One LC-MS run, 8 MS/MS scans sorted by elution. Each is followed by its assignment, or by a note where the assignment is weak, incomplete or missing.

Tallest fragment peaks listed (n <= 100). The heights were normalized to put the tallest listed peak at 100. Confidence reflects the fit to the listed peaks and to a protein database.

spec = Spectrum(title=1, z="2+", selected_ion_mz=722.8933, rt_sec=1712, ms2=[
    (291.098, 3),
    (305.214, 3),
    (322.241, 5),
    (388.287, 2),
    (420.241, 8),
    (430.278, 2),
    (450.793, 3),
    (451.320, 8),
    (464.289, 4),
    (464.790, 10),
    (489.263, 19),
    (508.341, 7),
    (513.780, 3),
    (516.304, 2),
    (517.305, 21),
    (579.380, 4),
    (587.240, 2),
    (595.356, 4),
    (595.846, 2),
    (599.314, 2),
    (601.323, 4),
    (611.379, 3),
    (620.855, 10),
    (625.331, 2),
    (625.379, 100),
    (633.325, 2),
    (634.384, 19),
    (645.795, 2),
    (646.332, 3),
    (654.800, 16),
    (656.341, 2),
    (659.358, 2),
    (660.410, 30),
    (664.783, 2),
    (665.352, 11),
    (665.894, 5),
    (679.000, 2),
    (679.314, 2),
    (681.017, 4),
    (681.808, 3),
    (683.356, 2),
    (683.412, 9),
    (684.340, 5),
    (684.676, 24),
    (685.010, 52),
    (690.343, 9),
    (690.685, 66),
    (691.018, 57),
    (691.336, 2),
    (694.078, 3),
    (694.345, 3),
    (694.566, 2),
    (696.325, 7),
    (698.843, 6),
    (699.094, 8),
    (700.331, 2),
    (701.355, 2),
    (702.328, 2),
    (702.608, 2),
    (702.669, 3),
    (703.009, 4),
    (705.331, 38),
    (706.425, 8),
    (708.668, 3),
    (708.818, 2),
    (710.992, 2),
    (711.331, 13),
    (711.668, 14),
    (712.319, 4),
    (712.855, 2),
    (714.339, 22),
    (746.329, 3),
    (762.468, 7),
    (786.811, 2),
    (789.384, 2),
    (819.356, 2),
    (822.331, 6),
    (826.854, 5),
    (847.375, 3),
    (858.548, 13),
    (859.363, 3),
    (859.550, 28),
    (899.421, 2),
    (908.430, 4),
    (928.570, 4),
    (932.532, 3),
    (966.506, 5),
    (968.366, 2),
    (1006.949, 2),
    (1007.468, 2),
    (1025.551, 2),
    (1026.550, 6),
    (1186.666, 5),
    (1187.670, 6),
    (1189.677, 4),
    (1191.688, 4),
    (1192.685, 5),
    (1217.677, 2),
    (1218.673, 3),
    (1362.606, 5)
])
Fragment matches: y1 = 451.32, y2 = 508.34, y5 = 858.55, y6 = 1025.55, b1 = 420.24, b2 = 587.24, y6-H3PO4++ = 464.29, b2-H3PO4 = 489.26, tag ion = 305.21
Likeliest peptide: (tmtpro)-DS(ph)PPRGK(tmtpro)
Confidence: 90%
Not ruled out: -
Precursor error: -0.8 ppm | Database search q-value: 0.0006

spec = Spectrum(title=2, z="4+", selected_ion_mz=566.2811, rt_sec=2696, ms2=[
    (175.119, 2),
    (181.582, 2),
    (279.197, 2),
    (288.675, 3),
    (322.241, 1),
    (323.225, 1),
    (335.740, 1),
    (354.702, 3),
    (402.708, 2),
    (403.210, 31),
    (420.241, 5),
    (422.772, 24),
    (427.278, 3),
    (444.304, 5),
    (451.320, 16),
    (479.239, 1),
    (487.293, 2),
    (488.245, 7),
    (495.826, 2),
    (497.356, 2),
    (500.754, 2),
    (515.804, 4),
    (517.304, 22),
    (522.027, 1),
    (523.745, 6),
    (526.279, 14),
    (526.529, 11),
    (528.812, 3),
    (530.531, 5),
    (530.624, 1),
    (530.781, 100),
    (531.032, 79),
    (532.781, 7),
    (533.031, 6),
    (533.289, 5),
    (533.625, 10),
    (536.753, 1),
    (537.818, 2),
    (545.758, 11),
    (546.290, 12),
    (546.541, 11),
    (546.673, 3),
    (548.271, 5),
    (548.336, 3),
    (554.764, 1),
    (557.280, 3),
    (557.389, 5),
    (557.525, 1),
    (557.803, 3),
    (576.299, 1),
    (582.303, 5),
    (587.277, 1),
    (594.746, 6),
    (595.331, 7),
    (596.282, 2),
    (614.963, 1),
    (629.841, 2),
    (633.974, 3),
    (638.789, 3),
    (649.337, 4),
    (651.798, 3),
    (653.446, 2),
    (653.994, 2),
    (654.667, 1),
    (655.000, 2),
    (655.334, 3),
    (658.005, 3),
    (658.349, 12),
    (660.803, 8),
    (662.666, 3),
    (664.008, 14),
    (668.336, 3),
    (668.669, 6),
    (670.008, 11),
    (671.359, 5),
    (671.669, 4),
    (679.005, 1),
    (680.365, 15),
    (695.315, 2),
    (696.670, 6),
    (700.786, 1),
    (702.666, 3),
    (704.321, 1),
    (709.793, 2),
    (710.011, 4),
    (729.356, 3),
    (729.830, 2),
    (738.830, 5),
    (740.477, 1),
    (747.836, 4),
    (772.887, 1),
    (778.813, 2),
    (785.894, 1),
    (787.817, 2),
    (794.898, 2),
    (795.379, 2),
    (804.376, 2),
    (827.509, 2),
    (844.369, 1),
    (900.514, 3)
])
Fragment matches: y1 = 175.12, y3 = 444.30, y4 = 557.39, y4++ = 279.20, y5++ = 335.74, y7++ = 422.77, y8++ = 487.29, y9++ = 537.82, y10++ = 595.33, y12++ = 729.36, y16+++ = 614.96, b1 = 420.24, b2++ = 288.68, b5++ = 403.21, b8++ = 594.75, b10++ = 709.79, b16+++ = 696.67, y3-NH3 = 427.28, y5-NH3 = 653.45, y6-NH3 = 740.48, y7-NH3 = 827.51, y9-H2O++ = 528.81, y11-H3PO4++ = 629.84, y12-H3PO4++ = 680.37, y15-H3PO4++ = 794.90, b7-H3PO4++ = 488.25, b8-H3PO4++ = 545.76, b9-H3PO4++ = 596.28, b10-H3PO4++ = 660.80, b10-H2O++ = 700.79, b11-H3PO4++ = 704.32, b12-H3PO4++ = 747.84, b12-H2O++ = 787.82, b13-H3PO4++ = 804.38
Likeliest peptide: (tmtpro)-DRGGDTS(ph)DTESSIIIRR
Confidence: 95%
Not ruled out: -
Precursor error: -0.9 ppm | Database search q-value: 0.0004

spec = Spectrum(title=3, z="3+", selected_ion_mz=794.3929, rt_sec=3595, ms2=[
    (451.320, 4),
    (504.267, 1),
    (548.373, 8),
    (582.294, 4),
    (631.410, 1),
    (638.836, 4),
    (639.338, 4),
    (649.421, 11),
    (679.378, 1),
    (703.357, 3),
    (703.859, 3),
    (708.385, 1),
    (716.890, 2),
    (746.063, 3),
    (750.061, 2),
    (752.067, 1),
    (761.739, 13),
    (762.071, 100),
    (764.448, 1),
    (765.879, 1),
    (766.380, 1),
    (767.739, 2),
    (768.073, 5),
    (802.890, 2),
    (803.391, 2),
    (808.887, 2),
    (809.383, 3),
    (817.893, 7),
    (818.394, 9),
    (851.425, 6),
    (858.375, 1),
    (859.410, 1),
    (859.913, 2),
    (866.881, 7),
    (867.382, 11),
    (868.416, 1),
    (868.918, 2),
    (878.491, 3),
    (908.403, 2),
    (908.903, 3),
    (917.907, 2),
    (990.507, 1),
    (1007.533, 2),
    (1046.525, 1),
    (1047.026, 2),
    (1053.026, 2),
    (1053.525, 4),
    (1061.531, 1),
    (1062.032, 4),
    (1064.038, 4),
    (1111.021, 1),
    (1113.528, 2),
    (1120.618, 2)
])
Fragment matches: y1 = 451.32, y2 = 548.37, y3 = 649.42, y4 = 764.45, y5 = 878.49, y7 = 1120.62, y10++ = 765.88, b3 = 679.38, b5 = 851.43, b6 = 1007.53, b6++ = 504.27, b12++ = 866.88, y3-H2O = 631.41, y10-H3PO4++ = 716.89, b6-NH3 = 990.51, b8-H3PO4++ = 582.29, b9-H3PO4++ = 638.84, b10-H3PO4++ = 703.36, b12-H3PO4++ = 817.89, b12-NH3++ = 858.38, b13-H3PO4++ = 868.42, b13-H2O++ = 908.40, precursor-H3PO4+++ = 761.74, b9-H3PO4++ isotope = 639.34, b10-H3PO4++ isotope = 703.86, y10++ isotope = 766.38, b12-H3PO4++ isotope = 818.39, b12++ isotope = 867.38, b13-H3PO4++ isotope = 868.92, b13-H2O++ isotope = 908.90
Likeliest peptide: (tmtpro)-C(cam)TLGDRSS(ph)LENDTPK(tmtpro)
Confidence: 55%
Not ruled out: (tmtpro)-C(cam)TLGDRS(ph)SLENDTPK(tmtpro) (confidence 45%)
Too few site-determining ions to place the modification firmly.

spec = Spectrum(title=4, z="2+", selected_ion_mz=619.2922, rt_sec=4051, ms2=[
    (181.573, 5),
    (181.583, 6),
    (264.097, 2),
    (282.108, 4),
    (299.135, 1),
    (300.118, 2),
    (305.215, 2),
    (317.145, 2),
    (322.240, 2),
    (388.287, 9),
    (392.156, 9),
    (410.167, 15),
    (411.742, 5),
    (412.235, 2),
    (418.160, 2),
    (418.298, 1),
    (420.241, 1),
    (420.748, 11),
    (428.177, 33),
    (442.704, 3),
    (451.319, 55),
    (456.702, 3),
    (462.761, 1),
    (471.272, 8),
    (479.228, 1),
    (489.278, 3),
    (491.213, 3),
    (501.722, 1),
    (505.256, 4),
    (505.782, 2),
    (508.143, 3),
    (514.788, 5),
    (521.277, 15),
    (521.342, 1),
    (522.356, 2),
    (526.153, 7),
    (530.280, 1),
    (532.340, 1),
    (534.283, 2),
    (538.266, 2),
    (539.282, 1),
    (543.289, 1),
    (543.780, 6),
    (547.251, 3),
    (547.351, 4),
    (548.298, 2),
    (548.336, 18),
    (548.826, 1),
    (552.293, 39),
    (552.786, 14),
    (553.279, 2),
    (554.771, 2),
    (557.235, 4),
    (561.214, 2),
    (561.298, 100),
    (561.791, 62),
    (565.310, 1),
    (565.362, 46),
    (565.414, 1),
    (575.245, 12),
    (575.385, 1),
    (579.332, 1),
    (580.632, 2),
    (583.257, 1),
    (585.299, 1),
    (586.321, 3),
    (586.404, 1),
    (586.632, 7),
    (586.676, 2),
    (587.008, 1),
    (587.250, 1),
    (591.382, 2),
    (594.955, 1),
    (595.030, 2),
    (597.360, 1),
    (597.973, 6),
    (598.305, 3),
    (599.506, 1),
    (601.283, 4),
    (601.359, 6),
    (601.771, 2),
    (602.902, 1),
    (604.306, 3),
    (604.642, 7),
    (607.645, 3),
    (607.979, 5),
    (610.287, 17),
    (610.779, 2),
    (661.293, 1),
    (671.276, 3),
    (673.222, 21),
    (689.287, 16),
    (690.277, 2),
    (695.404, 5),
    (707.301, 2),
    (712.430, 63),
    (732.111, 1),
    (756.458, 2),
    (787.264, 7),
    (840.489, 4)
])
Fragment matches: y1 = 451.32, y2 = 565.36, y3 = 712.43, y4 = 840.49, y4++ = 420.75, y5++ = 471.27, y6++ = 554.77, b4 = 526.15, b5 = 673.22, b6 = 787.26, y2-H2O = 547.35, y2-NH3 = 548.34, y3-NH3 = 695.40, y4-NH3++ = 412.24, y5-NH3++ = 462.76, y6-H3PO4++ = 505.78, b3-H3PO4 = 300.12, b4-H3PO4 = 428.18, b4-H2O = 508.14, b5-H3PO4 = 575.25, b6-H3PO4 = 689.29, precursor-H2O++ = 610.29, precursor-NH3++ = 610.78, tag ion = 305.22
Likeliest peptide: (ac)-SS(ph)TQFNK(tmtpro)
Confidence: 85%
Not ruled out: (ac)-SST(ph)QFNK(tmtpro) (confidence 5%); (ac)-S(ph)STQFNK(tmtpro) (confidence 5%)
Too few site-determining ions to place the modification firmly.
Precursor error: -1.1 ppm

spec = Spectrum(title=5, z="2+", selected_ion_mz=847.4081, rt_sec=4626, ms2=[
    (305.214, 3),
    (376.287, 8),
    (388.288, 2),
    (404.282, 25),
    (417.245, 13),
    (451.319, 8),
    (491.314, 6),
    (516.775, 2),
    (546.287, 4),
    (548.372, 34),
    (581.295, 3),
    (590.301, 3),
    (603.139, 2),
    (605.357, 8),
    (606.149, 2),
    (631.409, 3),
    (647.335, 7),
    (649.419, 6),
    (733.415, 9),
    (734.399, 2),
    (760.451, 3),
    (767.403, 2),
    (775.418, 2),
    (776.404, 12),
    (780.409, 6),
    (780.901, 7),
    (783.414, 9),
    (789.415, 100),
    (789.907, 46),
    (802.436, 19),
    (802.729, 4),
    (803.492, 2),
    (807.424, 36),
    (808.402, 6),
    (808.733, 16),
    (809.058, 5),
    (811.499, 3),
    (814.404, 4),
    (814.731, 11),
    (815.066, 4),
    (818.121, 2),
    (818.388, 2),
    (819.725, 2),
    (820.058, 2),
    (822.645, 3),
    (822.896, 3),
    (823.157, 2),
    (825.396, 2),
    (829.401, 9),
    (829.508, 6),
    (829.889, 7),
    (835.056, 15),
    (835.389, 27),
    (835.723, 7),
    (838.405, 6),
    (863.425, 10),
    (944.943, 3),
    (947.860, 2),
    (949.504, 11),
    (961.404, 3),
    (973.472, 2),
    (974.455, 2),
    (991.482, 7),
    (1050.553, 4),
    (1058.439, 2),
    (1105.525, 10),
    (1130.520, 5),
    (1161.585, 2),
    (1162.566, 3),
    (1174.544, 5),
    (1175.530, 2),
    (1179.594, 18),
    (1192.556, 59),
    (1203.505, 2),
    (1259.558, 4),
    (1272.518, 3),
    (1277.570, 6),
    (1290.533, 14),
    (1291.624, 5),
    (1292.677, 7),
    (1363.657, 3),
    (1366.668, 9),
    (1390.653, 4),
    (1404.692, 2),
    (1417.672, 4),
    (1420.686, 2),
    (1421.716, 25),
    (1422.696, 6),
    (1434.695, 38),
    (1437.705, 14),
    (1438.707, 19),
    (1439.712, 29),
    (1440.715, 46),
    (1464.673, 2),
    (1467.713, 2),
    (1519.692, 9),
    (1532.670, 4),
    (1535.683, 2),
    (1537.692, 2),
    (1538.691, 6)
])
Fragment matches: y3 = 417.25, y4 = 546.29, y5 = 647.34, y7 = 961.40, y9 = 1203.51, y10 = 1290.53, b1 = 404.28, b2 = 491.31, b3 = 605.36, b4 = 733.42, b8 = 1277.57, b9 = 1390.65, b10 = 1519.69, y7-H3PO4 = 863.43, y8-H3PO4 = 991.48, y9-H3PO4 = 1105.53, y10-H3PO4 = 1192.56, y10-H2O = 1272.52, b5-H3PO4 = 802.44, b6-H3PO4 = 949.50, b7-H3PO4 = 1050.55, b7-H2O = 1130.52, b8-H3PO4 = 1179.59, b8-H2O = 1259.56, b9-H3PO4 = 1292.68, b10-H3PO4 = 1421.72, a1 = 376.29, precursor-H2O++ = 838.41, tag ion = 305.21
Likeliest peptide: (tmtpro)-VSNQS(ph)FTEIER
Confidence: 99%
Not ruled out: -
Precursor error: -1.7 ppm

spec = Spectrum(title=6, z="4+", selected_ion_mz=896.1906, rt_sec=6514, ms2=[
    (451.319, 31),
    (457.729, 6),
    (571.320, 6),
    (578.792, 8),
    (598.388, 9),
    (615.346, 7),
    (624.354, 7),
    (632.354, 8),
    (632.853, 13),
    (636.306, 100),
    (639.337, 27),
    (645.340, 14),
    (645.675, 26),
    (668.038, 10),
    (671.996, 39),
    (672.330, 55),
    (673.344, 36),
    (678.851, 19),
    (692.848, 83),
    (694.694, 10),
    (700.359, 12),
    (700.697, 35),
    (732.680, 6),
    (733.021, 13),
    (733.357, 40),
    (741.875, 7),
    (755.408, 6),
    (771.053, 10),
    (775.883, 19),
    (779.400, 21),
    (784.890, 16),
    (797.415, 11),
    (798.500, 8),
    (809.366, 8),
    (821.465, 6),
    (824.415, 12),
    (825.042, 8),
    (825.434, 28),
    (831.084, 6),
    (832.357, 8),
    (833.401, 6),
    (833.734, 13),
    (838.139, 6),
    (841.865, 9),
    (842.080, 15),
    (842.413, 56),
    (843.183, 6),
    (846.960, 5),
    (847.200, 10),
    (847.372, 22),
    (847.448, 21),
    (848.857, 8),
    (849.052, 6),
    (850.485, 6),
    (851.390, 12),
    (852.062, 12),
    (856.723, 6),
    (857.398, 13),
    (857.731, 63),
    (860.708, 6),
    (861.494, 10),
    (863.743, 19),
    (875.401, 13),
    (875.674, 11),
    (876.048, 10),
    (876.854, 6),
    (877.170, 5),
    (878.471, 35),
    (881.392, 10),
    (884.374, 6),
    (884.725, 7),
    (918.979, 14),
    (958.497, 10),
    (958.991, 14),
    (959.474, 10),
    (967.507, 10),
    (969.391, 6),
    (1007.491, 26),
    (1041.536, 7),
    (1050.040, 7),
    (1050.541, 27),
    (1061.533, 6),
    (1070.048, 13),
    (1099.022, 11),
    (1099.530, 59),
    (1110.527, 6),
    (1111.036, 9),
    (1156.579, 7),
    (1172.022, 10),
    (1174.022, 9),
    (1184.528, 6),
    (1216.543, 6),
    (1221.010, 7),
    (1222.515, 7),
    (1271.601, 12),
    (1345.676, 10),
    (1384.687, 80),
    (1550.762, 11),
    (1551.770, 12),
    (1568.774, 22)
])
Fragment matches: y1 = 451.32, y9 = 1345.68, y9++ = 673.34, y14++ = 918.98, y15++ = 967.51, y15+++ = 645.34, y17++ = 1099.53, y17+++ = 733.36, y18+++ = 771.05, b5++ = 457.73, b7 = 1156.58, b7++ = 578.79, b8 = 1271.60, b8++ = 636.31, b9 = 1384.69, b9++ = 692.85, y9-H3PO4++ = 624.35, y13-H3PO4++ = 821.47, y15-H2O++ = 958.50, y15-NH3++ = 958.99, y17-H3PO4++ = 1050.54, b11-H3PO4 = 1550.76, b11-H3PO4++ = 775.88, b12-H3PO4++ = 824.42, b17-H3PO4++ = 1070.05, y15+++ isotope = 645.68, b11-H3PO4 isotope = 1551.77
Likeliest peptide: (tmtpro)-EVHDELEDLPS(ph)PPPPLSPPPTTS(ph)PHK(tmtpro)
Confidence: 35%
Not ruled out: (tmtpro)-EVHDELEDLPSPPPPLS(ph)PPPTTS(ph)PHK(tmtpro) (confidence 30%); (tmtpro)-EVHDELEDLPS(ph)PPPPLSPPPT(ph)TSPHK(tmtpro) (confidence 5%); (tmtpro)-EVHDELEDLPSPPPPLS(ph)PPPT(ph)TSPHK(tmtpro) (confidence 5%); other (confidence 25%)
Too few site-determining ions to place the modification firmly.

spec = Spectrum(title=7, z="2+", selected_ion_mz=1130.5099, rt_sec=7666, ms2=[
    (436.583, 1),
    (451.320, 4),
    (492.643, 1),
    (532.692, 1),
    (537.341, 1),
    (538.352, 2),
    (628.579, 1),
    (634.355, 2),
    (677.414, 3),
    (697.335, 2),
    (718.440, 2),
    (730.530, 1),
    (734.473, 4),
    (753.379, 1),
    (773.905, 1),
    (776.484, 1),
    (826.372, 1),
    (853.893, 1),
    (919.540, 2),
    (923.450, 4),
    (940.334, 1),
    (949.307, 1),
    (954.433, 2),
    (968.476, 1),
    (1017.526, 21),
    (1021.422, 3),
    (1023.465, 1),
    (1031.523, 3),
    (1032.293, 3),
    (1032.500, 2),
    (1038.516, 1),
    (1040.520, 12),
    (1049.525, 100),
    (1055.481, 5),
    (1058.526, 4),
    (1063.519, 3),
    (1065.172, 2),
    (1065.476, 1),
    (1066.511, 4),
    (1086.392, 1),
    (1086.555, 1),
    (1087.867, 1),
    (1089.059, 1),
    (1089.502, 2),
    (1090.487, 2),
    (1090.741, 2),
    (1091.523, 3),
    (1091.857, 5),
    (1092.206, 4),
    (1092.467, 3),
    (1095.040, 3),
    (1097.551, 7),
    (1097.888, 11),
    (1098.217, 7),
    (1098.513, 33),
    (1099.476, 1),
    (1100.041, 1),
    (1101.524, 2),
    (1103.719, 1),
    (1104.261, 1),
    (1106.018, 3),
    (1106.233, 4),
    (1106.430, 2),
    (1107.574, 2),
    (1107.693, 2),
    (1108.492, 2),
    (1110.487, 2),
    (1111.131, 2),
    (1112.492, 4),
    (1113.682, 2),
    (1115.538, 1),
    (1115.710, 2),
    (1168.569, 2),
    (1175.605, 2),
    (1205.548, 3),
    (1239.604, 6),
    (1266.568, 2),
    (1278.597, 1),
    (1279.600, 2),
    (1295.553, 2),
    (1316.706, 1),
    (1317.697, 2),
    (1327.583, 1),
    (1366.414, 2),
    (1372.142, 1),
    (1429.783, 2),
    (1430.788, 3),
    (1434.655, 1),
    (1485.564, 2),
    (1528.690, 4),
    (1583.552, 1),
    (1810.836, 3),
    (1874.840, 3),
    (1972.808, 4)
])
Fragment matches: y5 = 697.34, y6 = 826.37, y7 = 954.43, y8 = 1055.48, y9 = 1168.57, y10 = 1239.60, y13 = 1528.69, b6 = 1021.42, b7 = 1092.47, b8 = 1205.55, b10 = 1434.66, b14 = 1972.81, y10-CH4SO = 1175.61, b3-H3PO4 = 634.36, b6-H3PO4 = 923.45, b8-H3PO4 = 1107.57, b14-H3PO4 = 1874.84, a2 = 537.34, precursor-CH4SO++ = 1098.51
Likeliest peptide: (tmtpro)-M(ox)IS(ph)SSDAITQEFM(ox)DLR
Confidence: 80%
Not ruled out: other (confidence 20%)

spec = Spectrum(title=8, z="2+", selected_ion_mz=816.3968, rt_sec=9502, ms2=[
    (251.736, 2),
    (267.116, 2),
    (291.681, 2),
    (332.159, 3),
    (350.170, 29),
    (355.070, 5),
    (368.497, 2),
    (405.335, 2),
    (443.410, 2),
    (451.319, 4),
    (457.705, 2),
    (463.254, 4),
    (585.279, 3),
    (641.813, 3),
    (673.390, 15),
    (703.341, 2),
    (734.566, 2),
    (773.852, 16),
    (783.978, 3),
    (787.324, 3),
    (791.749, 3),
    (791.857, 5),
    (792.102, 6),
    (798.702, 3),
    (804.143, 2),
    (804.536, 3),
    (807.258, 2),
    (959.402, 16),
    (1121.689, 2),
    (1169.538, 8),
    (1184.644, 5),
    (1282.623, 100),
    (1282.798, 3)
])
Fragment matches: y3 = 350.17, y4 = 463.25, y6 = 673.39, b5 = 959.40, b7 = 1169.54, b8 = 1282.62, y3-H2O = 332.16, b8-H3PO4 = 1184.64
Likeliest peptide: (tmtpro)-TQS(ph)EEPLLPFS
Confidence: 70%
Not ruled out: (tmtpro)-T(ph)QSEEPLLPFS (confidence 20%)
Too few site-determining ions to place the modification firmly.

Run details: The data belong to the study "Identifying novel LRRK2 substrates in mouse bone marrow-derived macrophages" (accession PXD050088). Species: Mus musculus. Cells lysed in urea buffer, reduced, alkylated, digested with LysC and trypsin, TMTpro 16-plex labelled and pooled. Phosphopeptides enriched by sequential metal oxide affinity chromatography (SMOAC), basic reversed-phase fractionated, analysed on an Orbitrap Eclipse with HCD MS2 or SPS MS3. Experimental condition: material: bone marrow-derived macrophages. Protein digestion was performed with trypsin. The fragmentation method was CID, and the measurements were made on Orbitrap Eclipse.